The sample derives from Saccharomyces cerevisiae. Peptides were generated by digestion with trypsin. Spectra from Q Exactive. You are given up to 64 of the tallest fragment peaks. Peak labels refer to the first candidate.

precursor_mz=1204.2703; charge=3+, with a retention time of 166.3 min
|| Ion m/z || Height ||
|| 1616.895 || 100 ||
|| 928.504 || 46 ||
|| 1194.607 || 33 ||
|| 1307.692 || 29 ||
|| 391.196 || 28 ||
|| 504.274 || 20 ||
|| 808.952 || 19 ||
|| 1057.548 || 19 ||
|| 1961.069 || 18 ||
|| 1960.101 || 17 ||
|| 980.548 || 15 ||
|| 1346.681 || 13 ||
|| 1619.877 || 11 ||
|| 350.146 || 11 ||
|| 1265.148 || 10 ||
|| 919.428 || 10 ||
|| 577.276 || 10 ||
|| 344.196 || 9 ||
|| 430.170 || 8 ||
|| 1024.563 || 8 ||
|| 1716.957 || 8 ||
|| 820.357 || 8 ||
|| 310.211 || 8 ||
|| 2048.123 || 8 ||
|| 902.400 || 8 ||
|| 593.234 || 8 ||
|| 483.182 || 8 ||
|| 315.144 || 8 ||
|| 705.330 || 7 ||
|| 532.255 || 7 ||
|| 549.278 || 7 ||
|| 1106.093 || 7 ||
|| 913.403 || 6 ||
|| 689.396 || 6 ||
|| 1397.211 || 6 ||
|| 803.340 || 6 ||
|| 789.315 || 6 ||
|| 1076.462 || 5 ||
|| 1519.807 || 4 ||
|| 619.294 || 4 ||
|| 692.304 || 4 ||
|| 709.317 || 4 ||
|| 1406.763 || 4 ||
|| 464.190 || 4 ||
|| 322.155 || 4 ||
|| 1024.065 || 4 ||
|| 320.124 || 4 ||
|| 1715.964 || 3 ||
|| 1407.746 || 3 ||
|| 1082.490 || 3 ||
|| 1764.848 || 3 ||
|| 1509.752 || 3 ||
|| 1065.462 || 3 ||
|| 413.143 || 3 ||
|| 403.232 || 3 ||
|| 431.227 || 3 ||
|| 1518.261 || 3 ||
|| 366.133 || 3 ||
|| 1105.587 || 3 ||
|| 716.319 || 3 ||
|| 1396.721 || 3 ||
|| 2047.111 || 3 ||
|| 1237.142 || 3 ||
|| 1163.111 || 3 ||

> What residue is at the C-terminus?
Arginine, R.

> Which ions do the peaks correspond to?
y3 (403.232), y4 (504.274), y5 (619.294), y8 (928.504), y9 (1057.548), y10 (1194.607), y11 (1307.692), y12 (1406.763), y14 (1616.895), y14^2 (808.952), y15 (1715.964), y17 (1960.101), y17^2 (980.548), y18 (2047.111), y18^2 (1024.065), y19^2 (1105.587), y20^2 (1163.111), y22^2 (1265.148), y23^2 (1346.681), b3 (391.196), b4 (577.276), b5 (705.330), b6 (820.357), b7 (919.428), b8 (1082.490), b6-NH3 (803.340), b7-NH3 (902.400), b8-NH3 (1065.462), a4 (549.278), int(VPL) (310.211), int(WQ) (315.144), int(GFD) (320.124), int(YW-CO) (322.155), int(PFV) (344.196), int(YW) (350.146), int(WQD) (430.170), int(SPFV) (431.227), int(NYW) (464.190), int(YGFD) (483.182), int(YWQD) (593.234), int(PLVLHE) (689.396), y18^2+i (1024.563), y19^2+i (1106.093)

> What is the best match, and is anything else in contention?
LNYWQDVYGFDYSPFVPLVLHEPIVDTVER 99%

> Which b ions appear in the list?
b3, b4, b5, b6, b7 and b8.

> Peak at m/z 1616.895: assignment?
At m/z 1616.895 the ion is y14, which denotes the last 14 residues (PLVLHEPIVDTVER), charge 1+.

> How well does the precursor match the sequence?
The calculated m/z is 1204.2680, so the error is +2.0 ppm.

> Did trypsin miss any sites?
Missed cleavages: none.